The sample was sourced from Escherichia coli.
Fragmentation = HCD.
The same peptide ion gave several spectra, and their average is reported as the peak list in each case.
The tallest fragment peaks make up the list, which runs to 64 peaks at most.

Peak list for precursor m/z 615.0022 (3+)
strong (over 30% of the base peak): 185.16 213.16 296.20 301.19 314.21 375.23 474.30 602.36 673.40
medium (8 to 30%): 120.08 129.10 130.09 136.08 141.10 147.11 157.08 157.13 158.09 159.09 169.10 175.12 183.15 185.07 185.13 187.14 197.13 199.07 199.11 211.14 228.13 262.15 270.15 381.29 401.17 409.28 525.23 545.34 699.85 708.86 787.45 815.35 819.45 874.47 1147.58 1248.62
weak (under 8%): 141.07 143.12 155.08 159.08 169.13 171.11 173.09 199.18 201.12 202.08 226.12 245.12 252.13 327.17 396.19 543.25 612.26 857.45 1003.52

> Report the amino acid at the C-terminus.
It is arginine (R).

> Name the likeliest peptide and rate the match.
VLTLPATGSESNAGAVISR, secure, 99%

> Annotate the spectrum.
internal TG-H2O: 141.07
internal PA-CO: 141.10
internal AV-CO: 143.12
internal AT-H2O: 155.08
y_1-NH3+: 158.09
internal TG: 159.08
internal PA: 169.10
internal AV: 171.11
internal AT: 173.09
y_1+: 175.12
internal LP-CO: 183.15
a_2+: 185.16
internal IS: 201.12
internal SN: 202.08
internal LP: 211.14
b_2+: 213.16
internal GAV: 228.13
y_2-NH3+: 245.12
internal PAT-H2O: 252.13
y_2+: 262.15
internal PAT: 270.15
b_3-H2O+: 296.20
b_3+: 314.21
internal PATG: 327.17
y_3+: 375.23
b_4-H2O+: 409.28
y_4+: 474.30
internal PATGSE: 543.25
y_5+: 545.34
y_6+: 602.36
y_7+: 673.40
y_15-H2O++: 699.85
y_15++: 708.86
y_8+: 787.45
y_9-NH3+: 857.45
y_9+: 874.47
y_10+: 1003.52
y_12+: 1147.58
y_13+: 1248.62

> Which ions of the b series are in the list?
b2 and b3.

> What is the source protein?
NADPH-dependent aldehyde reductase YqhD (yqhD, Q46856), residues 136 to 154.

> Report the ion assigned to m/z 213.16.
The identity of the m/z 213.16 peak is b_2+: the first 2 residues (VL), charge 1+.